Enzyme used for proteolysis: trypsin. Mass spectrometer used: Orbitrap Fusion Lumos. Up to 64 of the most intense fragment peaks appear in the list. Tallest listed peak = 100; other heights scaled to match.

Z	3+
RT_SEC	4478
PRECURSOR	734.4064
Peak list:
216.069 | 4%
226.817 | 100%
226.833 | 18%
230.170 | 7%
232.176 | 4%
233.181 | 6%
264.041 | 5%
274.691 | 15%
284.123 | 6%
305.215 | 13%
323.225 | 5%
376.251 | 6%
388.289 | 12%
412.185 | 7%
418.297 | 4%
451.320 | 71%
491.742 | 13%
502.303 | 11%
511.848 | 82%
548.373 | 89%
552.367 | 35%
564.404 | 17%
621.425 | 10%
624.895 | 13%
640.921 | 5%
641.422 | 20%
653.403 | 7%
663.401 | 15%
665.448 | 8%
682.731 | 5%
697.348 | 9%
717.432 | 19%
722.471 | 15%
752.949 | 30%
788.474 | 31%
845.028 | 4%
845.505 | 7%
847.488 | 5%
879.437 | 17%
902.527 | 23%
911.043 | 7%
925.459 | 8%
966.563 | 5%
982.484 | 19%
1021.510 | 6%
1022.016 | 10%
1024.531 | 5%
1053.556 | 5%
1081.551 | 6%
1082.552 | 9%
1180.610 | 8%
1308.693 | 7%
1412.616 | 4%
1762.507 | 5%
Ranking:
1. (+304.21)-W(+3.99)SDIDGVVNNAGITK(+304.21) - 0.85
PTMs: a TMTpro tag on the N-terminus, oxidation to kynurenine on W1 and a TMTpro tag on K15; Chemical formula: C84[13C]14H159N21[15N]4O31; Monoisotopic mass: 2200.1985 Da; Protein match: 3-oxoacyl-[acyl-carrier-protein] reductase (B9G79_09045, A0A1Z3N8A1); Protein positions: 82-96; Species: Bdellovibrio bacteriovorus
Peak identities:
305.22	intact tag
451.32	y1
502.30	y7-H2O 2+
552.37	y2
665.45	y3
697.35	b3
722.47	y4
752.95	y12 2+
925.46	b5
982.48	b6
1053.56	a7
1081.55	b7
1180.61	b8